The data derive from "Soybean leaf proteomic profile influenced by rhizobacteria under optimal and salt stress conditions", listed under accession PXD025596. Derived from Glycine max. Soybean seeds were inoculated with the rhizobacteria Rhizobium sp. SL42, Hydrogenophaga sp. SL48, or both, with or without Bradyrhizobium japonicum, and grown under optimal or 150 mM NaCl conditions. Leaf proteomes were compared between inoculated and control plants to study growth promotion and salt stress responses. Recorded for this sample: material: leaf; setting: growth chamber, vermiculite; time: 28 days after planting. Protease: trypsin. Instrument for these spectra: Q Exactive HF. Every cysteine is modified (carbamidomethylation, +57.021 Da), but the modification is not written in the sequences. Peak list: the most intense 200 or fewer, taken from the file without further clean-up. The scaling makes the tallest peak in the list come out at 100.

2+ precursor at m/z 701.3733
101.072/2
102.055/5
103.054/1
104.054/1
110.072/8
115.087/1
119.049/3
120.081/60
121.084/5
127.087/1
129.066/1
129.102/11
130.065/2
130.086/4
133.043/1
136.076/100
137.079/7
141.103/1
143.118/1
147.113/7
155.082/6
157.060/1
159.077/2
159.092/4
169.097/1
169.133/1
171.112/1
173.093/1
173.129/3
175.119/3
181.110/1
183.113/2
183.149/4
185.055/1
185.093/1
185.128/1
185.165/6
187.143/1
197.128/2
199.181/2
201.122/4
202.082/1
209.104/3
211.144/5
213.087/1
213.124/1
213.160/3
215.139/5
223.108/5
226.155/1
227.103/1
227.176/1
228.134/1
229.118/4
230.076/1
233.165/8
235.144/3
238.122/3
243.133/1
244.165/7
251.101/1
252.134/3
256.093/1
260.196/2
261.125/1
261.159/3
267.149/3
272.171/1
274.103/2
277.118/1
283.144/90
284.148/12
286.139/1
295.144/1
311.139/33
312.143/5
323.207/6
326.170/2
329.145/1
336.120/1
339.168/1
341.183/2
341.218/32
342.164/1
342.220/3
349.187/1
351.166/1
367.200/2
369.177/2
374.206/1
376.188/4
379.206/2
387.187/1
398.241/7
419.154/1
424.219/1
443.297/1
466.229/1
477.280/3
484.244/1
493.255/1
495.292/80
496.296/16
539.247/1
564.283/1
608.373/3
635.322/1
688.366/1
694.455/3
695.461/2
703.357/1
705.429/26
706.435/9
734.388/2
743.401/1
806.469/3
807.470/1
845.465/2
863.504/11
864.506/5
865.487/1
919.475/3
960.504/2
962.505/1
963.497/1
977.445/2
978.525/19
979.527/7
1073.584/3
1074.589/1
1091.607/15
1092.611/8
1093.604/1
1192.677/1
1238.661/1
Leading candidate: YFLDGTPLPGPPK
Chance of being right: 99%
Modified residues: none | Elemental formula: C68H100N14O18 | Theoretical neutral mass: 1400.7340 Da | Explained intensity: 81% | Precursor neutral mass: 1400.732 Da
Ions assigned:
y1: 147.113
y2: 244.165
y3: 341.218
y4: 398.241
y5: 495.292
y6: 608.373
y7: 705.429
y8: 806.469
y9: 863.504
y10: 978.525
y11: 1091.607
b2: 311.139
b3: 424.219
b4: 539.247
y1-H2O: 129.102
y1-NH3: 130.086
y2-H2O: 226.155
y3-H2O: 323.207
a2: 283.144
int PG-CO: 127.087
int PG: 155.082
int GT: 159.077
int PL-CO: 183.149
int LD-CO: 201.122
int PL: 211.144
int LD: 229.118
int FL-CO: 233.165
int PGP: 252.134
int DGT-H2O: 256.093
int FL: 261.159
int DGT: 274.103
int LDG: 286.139
int PGPP: 349.187
int FLD: 376.188
int LDGT: 387.187
imm(F): 120.081
imm(Y): 136.076
imm(F) isotope: 121.084
imm(Y) isotope: 137.079
a2 isotope: 284.148
b2 isotope: 312.143
y3 isotope: 342.220
y5 isotope: 496.296
y7 isotope: 706.435
y8 isotope: 807.470
y9 isotope: 864.506
y10 isotope: 979.527
y11 isotope: 1092.611